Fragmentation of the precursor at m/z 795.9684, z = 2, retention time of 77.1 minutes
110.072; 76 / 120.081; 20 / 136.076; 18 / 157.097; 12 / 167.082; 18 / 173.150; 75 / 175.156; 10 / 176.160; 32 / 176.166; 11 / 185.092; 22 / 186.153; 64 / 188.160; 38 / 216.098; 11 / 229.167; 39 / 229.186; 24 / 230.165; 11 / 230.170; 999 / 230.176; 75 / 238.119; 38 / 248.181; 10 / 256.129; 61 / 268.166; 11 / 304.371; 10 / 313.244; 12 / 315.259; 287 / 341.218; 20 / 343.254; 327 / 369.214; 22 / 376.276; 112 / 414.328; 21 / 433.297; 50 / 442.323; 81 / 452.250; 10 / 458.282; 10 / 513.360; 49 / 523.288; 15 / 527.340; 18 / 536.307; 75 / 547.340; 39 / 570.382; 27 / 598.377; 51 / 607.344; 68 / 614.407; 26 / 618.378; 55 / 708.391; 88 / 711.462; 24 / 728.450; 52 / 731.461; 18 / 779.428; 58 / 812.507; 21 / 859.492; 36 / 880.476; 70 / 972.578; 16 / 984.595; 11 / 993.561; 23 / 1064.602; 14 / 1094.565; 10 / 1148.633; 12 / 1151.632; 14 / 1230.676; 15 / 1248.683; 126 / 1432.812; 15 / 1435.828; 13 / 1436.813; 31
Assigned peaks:
376.276 → y1
536.307 → y2
607.344 → y3
708.391 → y4
779.428 → y5
880.476 → y6
993.561 → y7
1064.602 → y8
1151.632 → y9
1248.683 → y10
343.254 → b1
527.340 → b3
598.377 → b4
711.462 → b5
812.507 → b6
984.595 → b8
1230.676 → y10-H2O
315.259 → a1
570.382 → a4
238.119 → int PSA-H2O
256.129 → int PSA
369.214 → int PSAL
230.170 → tag ion
Candidate sequences:
1) (+229.16)-LPSALTATAC(+57.02)K(+229.16) (0.99)
Modified residues: a TMT 6/10/11-plex tag on the N-terminus, carbamidomethylation on C10 and a TMT 6/10/11-plex tag on K11 | Formula: C64[13C]8H125N15[15N]2O20S | Calculated mass: 1589.9217 Da | Explained intensity: 68% | Neutral mass: 1589.922 Da | Order not shown by the fragments: none

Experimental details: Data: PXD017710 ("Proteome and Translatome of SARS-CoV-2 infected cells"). Sample species: Homo sapiens. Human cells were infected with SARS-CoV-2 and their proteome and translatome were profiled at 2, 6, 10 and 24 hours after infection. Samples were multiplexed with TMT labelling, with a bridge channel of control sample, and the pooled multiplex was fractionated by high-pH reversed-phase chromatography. The sample: run type: fraction series; material: cells; fraction: 7. Cleavage enzyme: trypsin. Instrument used: Q Exactive HF. Fragmentation used: HCD.